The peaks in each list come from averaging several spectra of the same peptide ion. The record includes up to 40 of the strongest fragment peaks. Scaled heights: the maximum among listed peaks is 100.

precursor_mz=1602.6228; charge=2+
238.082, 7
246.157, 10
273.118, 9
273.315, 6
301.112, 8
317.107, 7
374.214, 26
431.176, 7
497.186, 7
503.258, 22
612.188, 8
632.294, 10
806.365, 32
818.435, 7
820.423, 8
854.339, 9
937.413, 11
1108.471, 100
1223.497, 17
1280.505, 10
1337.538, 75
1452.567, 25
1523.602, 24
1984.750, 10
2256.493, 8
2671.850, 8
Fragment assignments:
y2 246.16
b3 273.12
AN(+0.98)GG internal 301.11
SND internal 317.11
y3 374.21
y4 503.26
y5 632.29
y7 806.37
y8 937.41
y10 1108.47
y11 1223.50
y12 1280.51
y13 1337.54
y14 1452.57
y15 1523.60
y20 1984.75
Call: NASNDGSEGM(+15.99)LGAGTGMDAN(+0.98)GGN(+0.98)GNMSSEEQAR (confidence 0.65) / NASNDGSEGMLGAGTGM(+15.99)DAN(+0.98)GGN(+0.98)GNMSSEEQAR (confidence 0.20)
Localization is not certain.
Organism: Escherichia coli

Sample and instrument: Sample source (organism): Escherichia coli. The spectra were recorded with HCD fragmentation.